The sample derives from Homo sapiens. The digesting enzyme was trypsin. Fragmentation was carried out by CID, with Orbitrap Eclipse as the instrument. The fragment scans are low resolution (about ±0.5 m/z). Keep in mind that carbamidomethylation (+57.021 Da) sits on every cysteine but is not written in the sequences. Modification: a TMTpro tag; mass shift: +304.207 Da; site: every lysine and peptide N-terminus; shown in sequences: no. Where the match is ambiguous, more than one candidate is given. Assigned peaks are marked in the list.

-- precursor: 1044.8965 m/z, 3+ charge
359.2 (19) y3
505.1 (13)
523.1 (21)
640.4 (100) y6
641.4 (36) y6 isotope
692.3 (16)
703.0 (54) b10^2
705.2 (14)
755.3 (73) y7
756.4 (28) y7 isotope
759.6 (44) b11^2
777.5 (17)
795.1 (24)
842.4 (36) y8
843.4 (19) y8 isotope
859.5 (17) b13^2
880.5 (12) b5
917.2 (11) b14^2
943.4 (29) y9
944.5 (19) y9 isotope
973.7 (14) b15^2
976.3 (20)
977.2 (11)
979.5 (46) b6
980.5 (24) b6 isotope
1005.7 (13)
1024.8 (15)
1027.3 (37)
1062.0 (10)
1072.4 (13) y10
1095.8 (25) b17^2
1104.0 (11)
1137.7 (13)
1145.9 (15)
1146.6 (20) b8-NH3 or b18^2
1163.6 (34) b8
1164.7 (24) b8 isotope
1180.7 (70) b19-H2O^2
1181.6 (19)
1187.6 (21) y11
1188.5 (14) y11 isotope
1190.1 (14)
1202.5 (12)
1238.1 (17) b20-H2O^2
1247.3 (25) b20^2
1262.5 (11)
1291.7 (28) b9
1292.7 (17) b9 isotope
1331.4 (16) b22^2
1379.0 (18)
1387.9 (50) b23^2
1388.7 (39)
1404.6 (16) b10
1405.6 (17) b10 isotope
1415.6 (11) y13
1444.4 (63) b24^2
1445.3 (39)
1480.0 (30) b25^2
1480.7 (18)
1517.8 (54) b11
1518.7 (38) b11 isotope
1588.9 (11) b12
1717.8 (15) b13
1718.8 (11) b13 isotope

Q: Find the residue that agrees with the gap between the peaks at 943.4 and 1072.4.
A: The two peaks differ by 129.0; this matches glutamate (E), residue mass 129.0.

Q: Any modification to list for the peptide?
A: Modifications to report: none.

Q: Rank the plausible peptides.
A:
1. ATQQFVALQLIAEDLDETSDPALLAR	secure, 99%

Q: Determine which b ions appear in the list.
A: b5, b6, b8, b9, b10, b11, b12, b13, b14, b15, b17, b20, b22, b23, b24 and b25.

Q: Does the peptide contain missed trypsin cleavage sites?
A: Missed sites: 0.